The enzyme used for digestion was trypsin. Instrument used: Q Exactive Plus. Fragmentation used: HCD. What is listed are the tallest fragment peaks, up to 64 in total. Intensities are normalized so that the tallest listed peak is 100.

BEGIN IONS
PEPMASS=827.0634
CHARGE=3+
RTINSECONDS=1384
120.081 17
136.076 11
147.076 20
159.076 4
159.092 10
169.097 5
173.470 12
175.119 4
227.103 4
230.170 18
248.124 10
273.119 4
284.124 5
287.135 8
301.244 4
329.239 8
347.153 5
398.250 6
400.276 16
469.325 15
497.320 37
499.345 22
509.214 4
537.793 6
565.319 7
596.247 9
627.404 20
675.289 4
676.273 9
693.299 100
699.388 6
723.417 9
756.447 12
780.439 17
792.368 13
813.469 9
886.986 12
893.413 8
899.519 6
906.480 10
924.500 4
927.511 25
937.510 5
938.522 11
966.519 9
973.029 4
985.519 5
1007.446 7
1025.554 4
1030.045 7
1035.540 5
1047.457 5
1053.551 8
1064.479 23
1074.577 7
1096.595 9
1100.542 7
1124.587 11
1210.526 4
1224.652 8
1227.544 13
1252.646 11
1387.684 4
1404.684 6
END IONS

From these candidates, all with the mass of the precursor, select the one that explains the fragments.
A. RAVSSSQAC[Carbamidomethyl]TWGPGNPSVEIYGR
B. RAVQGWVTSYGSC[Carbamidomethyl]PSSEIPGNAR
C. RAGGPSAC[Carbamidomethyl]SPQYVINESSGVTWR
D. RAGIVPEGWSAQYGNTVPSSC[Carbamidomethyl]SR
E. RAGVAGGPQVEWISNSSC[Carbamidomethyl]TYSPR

D (RAGIVPEGWSAQYGNTVPSSC[Carbamidomethyl]SR).

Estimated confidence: firm
Fragment ions: y1 +R (175.119); y4 +SC[Carbamidomethyl]S (509.214); y5 +S (596.247); y6 +P (693.299); y6^2+ (347.153); y7 +V (792.368); y8 +T (893.413); y10 +GN (1064.479); y11 +Y (1227.544); b4 (398.250); b5 +V (497.320); b7 +PE (723.417); b8 +G (780.439); b9 +W (966.519); b10 +S (1053.551); b11 +A (1124.587); b12 +Q (1252.646); y6-H2O (675.289); y6-NH3 (676.273); y10-NH3 (1047.457); y11-NH3 (1210.526); b10-H2O (1035.540); a5 (469.325); a9 (938.522); a10 (1025.554); a11 (1096.595); a12 (1224.652); int. SA (159.076); int. PE (227.103); int. GNT (273.119); int. PEG (284.124); int. SAQ (287.135); imm. Y (136.076); imm. W (159.092)